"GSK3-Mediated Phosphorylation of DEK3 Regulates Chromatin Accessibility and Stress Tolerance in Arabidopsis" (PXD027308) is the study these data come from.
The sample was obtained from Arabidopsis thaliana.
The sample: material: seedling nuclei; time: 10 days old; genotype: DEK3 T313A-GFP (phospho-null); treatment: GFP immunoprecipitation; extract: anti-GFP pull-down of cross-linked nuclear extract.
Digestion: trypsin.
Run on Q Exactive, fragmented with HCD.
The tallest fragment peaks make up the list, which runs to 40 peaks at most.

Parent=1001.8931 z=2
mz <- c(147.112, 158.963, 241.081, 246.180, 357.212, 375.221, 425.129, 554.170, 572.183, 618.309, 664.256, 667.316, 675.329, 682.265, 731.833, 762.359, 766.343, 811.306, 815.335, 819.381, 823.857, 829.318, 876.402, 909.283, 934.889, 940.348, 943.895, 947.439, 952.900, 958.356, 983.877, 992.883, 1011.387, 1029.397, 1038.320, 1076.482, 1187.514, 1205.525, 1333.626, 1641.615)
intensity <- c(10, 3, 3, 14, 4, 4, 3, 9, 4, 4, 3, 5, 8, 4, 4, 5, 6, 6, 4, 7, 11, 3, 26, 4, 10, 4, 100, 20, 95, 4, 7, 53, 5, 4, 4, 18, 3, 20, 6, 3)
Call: EEDS[Phospho]EKEEAGGSGGGEEVK [99%]
PTMs: phosphorylation on S4
Elemental formula: C75H120N21O41P
Monoisotopic mass: 2001.7688 Da
Error: +1.4 ppm
Precursor neutral mass: 2001.772 Da
Order taken from the database: E1-D3, G14-E16
Matched peaks: y1 (147.112); b2-18 (241.081); y2 (246.180); y3-18 (357.212); y3 (375.221); b5-98 (572.183); y6 (618.309); y14^2 (667.316); y7 (675.329); y15^2 (731.833); y8 (762.359); y16-98^2 (766.343); y16^2 (815.335); y9 (819.381); y17-98^2 (823.857); b7-98 (829.318); y10 (876.402); b7-18 (909.283); y11 (947.439); precursor-98^2 (952.900); b8-98 (958.356); precursor-18^2 (992.883); b9-98 (1029.397); b8-18 (1038.320); y12 (1076.482); y13-18 (1187.514); y13 (1205.525); y14 (1333.626)